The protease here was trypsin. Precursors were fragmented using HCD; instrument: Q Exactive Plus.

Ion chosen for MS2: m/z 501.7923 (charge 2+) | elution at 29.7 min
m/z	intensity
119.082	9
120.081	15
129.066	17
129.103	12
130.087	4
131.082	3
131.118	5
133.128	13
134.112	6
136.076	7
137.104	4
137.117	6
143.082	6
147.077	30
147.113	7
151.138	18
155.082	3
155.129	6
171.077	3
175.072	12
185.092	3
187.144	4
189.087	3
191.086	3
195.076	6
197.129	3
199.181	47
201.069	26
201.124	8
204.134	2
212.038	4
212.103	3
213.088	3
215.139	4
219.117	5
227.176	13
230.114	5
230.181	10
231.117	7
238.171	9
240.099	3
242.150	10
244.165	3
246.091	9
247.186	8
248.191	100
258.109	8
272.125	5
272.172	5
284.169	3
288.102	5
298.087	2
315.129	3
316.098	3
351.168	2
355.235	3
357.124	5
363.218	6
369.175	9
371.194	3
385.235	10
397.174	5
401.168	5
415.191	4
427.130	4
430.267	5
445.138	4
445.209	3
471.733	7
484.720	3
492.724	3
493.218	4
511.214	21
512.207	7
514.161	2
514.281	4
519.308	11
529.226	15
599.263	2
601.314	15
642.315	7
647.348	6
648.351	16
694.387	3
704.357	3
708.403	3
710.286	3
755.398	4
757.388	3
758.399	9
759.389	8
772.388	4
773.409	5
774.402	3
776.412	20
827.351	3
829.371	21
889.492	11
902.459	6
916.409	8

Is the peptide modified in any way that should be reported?
Yes, as follows: a SILAC label on K9.

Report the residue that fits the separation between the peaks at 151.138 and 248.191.
The step is 97.053; proline (P) has residue mass 97.053 and matches it.

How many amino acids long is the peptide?
A total of 9 residues.

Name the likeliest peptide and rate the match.
ILQEGVDPK[+4.0251] 0.99

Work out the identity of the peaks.
y1-18 (133.128), y1-17 (134.112), y1 (151.138), a2 (199.181), b2 (227.176), y2-18 (230.181), y2 (248.191), int(GVD) (272.125), int(QEG) (315.129), b3 (355.235), y3 (363.218), int(GVDP) (369.175), int(LQE) (371.194), int(EGVD) (401.168), y5 (519.308), y6 (648.351), b7 (755.398), y7-18 (758.399), y7-17 (759.389), y7 (776.412), y8 (889.492)